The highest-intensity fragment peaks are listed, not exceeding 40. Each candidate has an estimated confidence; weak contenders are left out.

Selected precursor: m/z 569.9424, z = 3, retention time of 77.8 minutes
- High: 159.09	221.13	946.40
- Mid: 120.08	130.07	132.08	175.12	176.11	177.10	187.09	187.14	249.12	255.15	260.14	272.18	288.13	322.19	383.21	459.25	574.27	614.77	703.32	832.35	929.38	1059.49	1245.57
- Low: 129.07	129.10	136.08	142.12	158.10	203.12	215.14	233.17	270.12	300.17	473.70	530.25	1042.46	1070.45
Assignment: TFLTWLNEEDHFR (0.99)
Monoisotopic mass: 1706.8053 Da; Precursor error: +0.1 ppm; Share of listed intensity explained: 84%; Backbone bonds with an ion: 10 of 12; From protein: Arginine kinase (DPMN_045310, A0A9D4I1A3); Species: Dreissena polymorpha; Observed mass: 1706.805 Da
Peaks accounted for:
- F immonium, 120.08
- W immonium, 159.09
- y1, 175.12
- int. LT-CO, 187.14
- int. LT, 215.14
- a2, 221.13
- b2, 249.12
- int. TW-CO, 260.14
- int. TW-H2O, 270.12
- int. WL-CO, 272.18
- int. TW, 288.13
- int. WL, 300.17
- y2, 322.19
- y3, 459.25
- y7++, 473.70
- y8++, 530.25
- y4, 574.27
- y9-NH3++, 614.77
- y5, 703.32
- y6, 832.35
- y7-NH3, 929.38
- y7, 946.40
- y8-NH3, 1042.46
- y8, 1059.49
- y9, 1245.57

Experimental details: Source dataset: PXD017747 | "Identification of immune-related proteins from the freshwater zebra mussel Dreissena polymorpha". Sample source (organism): Dreissena polymorpha. Proteolysis was carried out with trypsin. Instrument | Q Exactive HF.